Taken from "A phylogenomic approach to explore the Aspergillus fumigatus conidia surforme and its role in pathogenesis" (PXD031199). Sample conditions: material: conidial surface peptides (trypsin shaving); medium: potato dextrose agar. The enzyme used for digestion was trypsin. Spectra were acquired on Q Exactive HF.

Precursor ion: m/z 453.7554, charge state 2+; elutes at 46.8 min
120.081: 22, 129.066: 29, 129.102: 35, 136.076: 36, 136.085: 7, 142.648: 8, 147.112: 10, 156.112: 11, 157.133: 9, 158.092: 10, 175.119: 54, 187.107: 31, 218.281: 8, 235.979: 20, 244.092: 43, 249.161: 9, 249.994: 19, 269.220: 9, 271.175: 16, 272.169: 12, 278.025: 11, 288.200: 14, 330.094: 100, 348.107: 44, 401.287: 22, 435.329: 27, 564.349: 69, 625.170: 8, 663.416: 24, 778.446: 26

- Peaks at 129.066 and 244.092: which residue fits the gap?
  The spacing of 115.026 matches aspartate (D), whose residue mass is 115.027.

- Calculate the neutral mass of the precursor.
  Using (m/z − 1.00728) × 2, the mass is 905.496 Da.

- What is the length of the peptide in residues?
  The peptide is 8 residues long.

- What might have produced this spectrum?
  GADVYLLR
Posterior probability: 99%

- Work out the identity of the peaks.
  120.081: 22 [n/a], 129.066: 29 [b2], 129.102: 35 [n/a], 136.076: 36 [imm. Y], 136.085: 7 [n/a], 142.648: 8 [n/a], 147.112: 10 [n/a], 156.112: 11 [n/a], 157.133: 9 [n/a], 158.092: 10 [y1-NH3], 175.119: 54 [y1], 187.107: 31 [n/a], 218.281: 8 [n/a], 235.979: 20 [n/a], 244.092: 43 [b3], 249.161: 9 [n/a], 249.994: 19 [n/a], 269.220: 9 [n/a], 271.175: 16 [y2-NH3], 272.169: 12 [n/a], 278.025: 11 [n/a], 288.200: 14 [y2], 330.094: 100 [n/a], 348.107: 44 [n/a], 401.287: 22 [y3], 435.329: 27 [n/a], 564.349: 69 [y4], 625.170: 8 [n/a], 663.416: 24 [y5], 778.446: 26 [y6]